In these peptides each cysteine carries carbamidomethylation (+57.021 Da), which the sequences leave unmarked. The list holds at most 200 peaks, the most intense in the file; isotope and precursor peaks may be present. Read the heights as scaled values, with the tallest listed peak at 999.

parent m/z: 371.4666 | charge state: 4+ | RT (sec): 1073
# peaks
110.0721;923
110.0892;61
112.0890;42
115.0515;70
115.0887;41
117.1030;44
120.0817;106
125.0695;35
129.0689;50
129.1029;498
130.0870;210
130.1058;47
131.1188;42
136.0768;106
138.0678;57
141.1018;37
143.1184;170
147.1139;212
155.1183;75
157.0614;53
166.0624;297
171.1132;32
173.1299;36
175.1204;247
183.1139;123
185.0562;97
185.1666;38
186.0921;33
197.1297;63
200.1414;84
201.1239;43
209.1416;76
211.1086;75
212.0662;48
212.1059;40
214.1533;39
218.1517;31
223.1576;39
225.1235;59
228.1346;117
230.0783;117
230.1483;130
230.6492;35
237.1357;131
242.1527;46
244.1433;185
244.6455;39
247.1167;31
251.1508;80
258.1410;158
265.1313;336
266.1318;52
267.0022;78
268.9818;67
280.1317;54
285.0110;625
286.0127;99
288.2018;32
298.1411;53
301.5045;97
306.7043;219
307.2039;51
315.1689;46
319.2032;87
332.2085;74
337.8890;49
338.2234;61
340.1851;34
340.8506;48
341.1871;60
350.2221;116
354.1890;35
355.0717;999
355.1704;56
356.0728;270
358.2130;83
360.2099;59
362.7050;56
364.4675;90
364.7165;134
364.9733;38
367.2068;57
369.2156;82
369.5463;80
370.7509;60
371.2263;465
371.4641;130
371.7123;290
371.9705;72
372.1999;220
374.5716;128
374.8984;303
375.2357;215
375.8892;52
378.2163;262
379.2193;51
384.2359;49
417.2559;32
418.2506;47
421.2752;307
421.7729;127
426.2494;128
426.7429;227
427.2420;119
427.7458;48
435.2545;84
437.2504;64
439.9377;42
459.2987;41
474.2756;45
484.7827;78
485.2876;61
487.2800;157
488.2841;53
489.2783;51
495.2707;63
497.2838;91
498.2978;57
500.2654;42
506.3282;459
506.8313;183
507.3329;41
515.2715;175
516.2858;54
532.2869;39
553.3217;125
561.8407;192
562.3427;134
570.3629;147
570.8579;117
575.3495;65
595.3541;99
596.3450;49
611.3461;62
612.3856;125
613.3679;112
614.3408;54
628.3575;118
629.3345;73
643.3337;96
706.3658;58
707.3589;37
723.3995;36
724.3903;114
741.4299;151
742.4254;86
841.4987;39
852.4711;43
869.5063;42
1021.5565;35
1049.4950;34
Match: (fo)-HVLHVQLNRPNK (probable)
Mods: formylation on the N-terminus; Chemical formula: C65H107N23O17; Monoisotopic mass: 1481.8215 Da; Mass error: +10.6 ppm; Intensity explained: 35%; Cleavages seen: 9 of 11; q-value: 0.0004; Species: Homo sapiens; Measured neutral mass: 1481.837 Da
Annotation: 110.0721 = imm(H) | 129.1029 = y1-H2O | 265.1313 = b2 | 166.0624 = b1 | 378.2163 = b3 | 426.7429 = y7-NH3^2 | 147.1139 = y1 | 130.0870 = y1-NH3 | 515.2715 = b4 | 258.1410 = b4^2 | 487.2800 = a4 | 741.4299 = y6 | 237.1357 = a2 | 371.4641 = precursor^4 | 553.3217 = y9^2 | 427.2420 = y7-NH3^2 M+1 | 628.3575 = y5 | 350.2221 = a3 | 724.3903 = b6-H2O | 497.2838 = y4-NH3 | 435.2545 = y7^2 | 358.2130 = y3 | 369.2156 = y9^3 | 369.5463 = y9^3 M+1 | 484.7827 = y8^2 | 485.2876 = y8^2 M+1 | 341.1871 = y3-NH3 | 360.2099 = b3-H2O | 138.0678 = a1 | 367.2068 = precursor-NH3^4 | 362.7050 = b6-H2O^2 | 614.3408 = b5 | 488.2841 = a4 M+1 | 266.1318 = b2 M+1 | 375.8892 = b9^3 | 379.2193 = b3 M+1 | 596.3450 = b5-H2O | 384.2359 = int(LNR) | 427.7458 = y7-NH3^2 M+2 | 130.1058 = y1-H2O M+1 | 852.4711 = y7-NH3 | 112.0890 = imm(R-NH3) | 439.9377 = y11^3 | 869.5063 = y7 | 247.1167 = b2-H2O

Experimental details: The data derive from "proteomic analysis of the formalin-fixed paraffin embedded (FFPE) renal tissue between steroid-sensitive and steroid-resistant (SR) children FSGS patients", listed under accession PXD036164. The origin of the sample is Homo sapiens. Recorded for this sample: material: kidney biopsy, formalin-fixed paraffin-embedded; clinical group: focal segmental glomerulosclerosis (children). Digestion: trypsin. MS2 spectra: HCD, acquired on Q Exactive HF.